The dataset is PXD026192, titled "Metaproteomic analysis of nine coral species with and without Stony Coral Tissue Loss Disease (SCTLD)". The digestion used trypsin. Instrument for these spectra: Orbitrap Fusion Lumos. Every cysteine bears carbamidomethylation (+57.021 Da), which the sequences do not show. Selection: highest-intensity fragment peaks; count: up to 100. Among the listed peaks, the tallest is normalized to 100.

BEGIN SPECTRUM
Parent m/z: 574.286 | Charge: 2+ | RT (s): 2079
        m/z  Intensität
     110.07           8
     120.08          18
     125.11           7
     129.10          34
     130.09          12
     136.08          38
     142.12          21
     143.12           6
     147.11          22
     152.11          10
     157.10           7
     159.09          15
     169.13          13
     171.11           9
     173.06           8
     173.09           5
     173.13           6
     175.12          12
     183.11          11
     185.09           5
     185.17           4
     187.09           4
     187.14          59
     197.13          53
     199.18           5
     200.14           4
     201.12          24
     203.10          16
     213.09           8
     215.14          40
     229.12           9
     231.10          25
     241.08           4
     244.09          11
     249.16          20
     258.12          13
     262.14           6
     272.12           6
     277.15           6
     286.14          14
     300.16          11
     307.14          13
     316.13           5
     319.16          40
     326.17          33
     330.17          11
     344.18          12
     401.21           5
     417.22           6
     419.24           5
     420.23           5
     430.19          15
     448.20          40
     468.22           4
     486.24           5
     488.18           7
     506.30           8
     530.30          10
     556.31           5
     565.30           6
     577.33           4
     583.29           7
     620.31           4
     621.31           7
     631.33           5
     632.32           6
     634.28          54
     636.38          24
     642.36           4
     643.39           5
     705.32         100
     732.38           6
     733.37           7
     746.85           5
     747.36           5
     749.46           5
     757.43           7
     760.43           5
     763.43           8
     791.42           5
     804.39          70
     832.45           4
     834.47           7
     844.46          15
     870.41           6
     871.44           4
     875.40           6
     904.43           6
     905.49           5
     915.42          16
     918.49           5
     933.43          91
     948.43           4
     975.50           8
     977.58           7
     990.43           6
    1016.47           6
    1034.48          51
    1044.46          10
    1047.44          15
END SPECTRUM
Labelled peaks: 129.10 [y1-H2O], 130.09 [y1-NH3], 143.12 [VA-CO internal], 147.11 [y1], 159.09 [immonium W], 171.11 [VA internal], 173.06 [GD internal], 187.14 [a2], 197.13 [b2-H2O], 201.12 [EV-CO internal], 203.10 [TE-CO internal], 213.09 [TE-H2O internal], 215.14 [b2], 229.12 [EV internal], 231.10 [TE internal], 258.12 [AW internal], 262.14 [y2], 300.16 [EVA internal], 316.13 [WE internal], 319.16 [y3], 326.17 [b3-H2O], 330.17 [TEV internal], 344.18 [b3], 401.21 [TEVA internal], 430.19 [y4-H2O], 448.20 [y4], 486.24 [EVAW internal], 488.18 [WEGD internal], 634.28 [y5], 705.32 [y6], 804.39 [y7], 915.42 [y8-H2O], 933.43 [y8], 1016.47 [y9-H2O], 1034.48 [y9]
Matches: {"LTEVAWEGDK": "confident, 99%"}
Modifications: none
Chemical formula: C51H78N12O18
Share of listed intensity explained: 64%
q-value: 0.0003
Neutral mass: 1146.557 Da
Residues the ladder does not order: none